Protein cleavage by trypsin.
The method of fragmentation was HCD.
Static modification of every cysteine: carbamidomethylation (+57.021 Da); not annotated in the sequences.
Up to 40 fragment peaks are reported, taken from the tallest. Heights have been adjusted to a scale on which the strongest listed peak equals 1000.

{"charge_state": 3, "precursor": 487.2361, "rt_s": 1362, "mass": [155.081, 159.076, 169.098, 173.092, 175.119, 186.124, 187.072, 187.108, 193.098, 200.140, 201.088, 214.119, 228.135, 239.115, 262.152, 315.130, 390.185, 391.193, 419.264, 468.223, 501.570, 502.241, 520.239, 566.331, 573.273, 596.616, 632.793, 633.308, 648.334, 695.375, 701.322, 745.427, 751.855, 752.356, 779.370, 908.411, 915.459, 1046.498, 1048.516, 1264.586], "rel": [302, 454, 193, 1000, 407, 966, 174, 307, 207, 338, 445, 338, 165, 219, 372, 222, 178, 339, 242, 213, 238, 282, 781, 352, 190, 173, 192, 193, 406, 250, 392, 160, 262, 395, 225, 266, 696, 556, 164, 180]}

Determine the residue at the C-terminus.
The residue is lysine (K).

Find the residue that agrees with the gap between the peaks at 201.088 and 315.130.
The observed gap, 114.042, agrees with the residue mass of asparagine (N), 114.043.

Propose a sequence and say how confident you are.
AENVMGYEFSGKK
Certainty: 99%

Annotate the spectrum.
a2 = 173.092 | b2 = 201.088 | b3 = 315.130 | y4 = 419.264 | y5 = 566.331 | y6 = 695.375 | y8 = 915.459 | y9 = 1046.498

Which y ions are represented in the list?
y4, y5, y6, y8 and y9.

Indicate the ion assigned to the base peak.
The peak at m/z 173.092 is the ion a2, which here means the first 2 residues (AE), charge 1+, minus CO.

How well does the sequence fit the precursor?
Compared with the calculated m/z (487.2344), the error amounts to +3.5 ppm.

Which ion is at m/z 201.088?
What appears at m/z 201.088 is b2, namely the first 2 residues (AE), charge 1+.